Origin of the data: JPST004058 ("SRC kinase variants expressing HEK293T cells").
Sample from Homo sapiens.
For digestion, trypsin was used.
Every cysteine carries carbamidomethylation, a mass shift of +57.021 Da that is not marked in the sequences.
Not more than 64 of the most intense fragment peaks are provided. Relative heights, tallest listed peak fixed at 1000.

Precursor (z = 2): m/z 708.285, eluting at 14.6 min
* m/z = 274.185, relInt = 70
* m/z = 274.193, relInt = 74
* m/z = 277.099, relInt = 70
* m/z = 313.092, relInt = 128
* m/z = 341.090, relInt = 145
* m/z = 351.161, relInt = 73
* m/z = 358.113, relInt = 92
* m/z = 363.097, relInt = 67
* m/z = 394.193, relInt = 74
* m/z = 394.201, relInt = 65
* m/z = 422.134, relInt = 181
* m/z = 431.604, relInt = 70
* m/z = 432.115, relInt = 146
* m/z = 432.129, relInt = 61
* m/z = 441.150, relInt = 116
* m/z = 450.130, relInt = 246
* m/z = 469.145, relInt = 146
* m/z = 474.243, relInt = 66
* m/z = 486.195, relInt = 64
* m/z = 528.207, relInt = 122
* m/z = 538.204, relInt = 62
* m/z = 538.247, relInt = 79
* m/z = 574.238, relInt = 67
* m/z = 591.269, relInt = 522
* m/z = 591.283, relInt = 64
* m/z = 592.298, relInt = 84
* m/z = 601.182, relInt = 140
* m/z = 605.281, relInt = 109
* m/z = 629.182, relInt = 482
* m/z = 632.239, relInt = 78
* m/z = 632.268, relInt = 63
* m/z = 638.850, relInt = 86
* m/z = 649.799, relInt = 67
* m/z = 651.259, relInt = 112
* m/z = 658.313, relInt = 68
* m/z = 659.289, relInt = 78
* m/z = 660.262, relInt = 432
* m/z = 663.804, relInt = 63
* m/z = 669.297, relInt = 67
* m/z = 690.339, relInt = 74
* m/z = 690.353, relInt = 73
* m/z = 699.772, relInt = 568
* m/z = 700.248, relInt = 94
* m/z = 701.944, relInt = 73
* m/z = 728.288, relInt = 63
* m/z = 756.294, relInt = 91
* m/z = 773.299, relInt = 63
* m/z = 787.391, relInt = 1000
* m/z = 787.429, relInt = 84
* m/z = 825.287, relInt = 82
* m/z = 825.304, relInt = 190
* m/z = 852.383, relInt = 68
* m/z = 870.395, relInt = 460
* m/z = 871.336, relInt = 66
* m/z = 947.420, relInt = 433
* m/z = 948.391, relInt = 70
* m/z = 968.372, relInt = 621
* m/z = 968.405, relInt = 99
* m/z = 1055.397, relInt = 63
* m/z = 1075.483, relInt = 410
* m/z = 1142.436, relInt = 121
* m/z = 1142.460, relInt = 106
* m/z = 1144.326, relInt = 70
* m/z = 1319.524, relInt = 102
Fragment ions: 591.27: y4, 690.34: y5, 787.39: y6, 394.20: y6++, 947.42: y7, 1075.48: y8, 538.25: y8++, 341.09: b2, 469.15: b3, 629.18: b4, 825.30: b6, 574.24: y4-NH3, 313.09: a2, 441.15: a3, 601.18: a4, 699.77: p-NH3++
Proposed peptides: {"PY[+79.9663]QCPVCQQR": 0.99}
Modified residues: phosphorylation on Y2
Intensity explained: 46%
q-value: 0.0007
Measured neutral mass: 1414.555 Da